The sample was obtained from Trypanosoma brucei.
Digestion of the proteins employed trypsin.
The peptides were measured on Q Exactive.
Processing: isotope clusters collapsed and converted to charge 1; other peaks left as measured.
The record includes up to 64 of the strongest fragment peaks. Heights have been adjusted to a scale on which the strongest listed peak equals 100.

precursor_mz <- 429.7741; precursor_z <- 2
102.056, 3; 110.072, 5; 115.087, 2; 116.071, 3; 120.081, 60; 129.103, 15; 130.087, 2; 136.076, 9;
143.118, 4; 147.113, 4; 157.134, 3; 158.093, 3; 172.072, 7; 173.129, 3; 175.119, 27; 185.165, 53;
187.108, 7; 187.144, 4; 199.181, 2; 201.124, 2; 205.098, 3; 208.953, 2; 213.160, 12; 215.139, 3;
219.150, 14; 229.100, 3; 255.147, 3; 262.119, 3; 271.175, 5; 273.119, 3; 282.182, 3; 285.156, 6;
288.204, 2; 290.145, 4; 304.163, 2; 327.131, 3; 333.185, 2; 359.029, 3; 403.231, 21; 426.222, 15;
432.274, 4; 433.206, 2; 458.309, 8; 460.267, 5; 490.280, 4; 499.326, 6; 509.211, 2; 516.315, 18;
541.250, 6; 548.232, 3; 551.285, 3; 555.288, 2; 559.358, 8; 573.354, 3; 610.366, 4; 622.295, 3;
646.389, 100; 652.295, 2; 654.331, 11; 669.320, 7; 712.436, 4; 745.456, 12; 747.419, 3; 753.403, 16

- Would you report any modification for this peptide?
  No, there is none to report.

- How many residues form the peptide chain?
  Its length is 8 residues.

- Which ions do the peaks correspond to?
  175.119 y1 | 288.204 y2 | 458.309 y4 | 559.358 y5 | 646.389 y6 | 745.456 y7 | 213.160 b2 | 158.093 y1-NH3 | 271.175 y2-NH3 | 282.182 b3-H2O | 185.165 a2 | 187.108 int(VS)

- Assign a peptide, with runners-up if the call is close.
  LVSTGILR
Confidence: 99%
Other contenders: none in contention

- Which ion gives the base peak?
  The peak at m/z 646.389 comes from y6, that is, the last 6 residues (STGILR), charge 1+.